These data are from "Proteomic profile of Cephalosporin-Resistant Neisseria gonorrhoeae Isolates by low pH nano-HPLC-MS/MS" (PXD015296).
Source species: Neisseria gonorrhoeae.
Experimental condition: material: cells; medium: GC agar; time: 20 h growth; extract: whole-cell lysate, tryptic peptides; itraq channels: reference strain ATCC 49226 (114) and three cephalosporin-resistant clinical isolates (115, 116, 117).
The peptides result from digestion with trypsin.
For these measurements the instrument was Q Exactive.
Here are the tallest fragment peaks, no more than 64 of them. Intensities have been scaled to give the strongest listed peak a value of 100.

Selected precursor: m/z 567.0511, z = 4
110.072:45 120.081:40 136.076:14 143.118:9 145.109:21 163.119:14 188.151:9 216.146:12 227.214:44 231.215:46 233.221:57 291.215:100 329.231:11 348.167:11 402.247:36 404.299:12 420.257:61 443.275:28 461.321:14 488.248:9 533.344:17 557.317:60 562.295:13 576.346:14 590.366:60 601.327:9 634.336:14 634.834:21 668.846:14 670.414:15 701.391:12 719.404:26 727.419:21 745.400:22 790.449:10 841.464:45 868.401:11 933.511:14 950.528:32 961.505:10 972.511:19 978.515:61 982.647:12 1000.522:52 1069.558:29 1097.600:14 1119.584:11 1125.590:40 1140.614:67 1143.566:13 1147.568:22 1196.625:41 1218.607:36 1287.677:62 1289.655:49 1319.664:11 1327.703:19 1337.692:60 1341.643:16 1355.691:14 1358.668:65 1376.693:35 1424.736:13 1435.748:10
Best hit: unassigned
Measured neutral mass: 2264.175 Da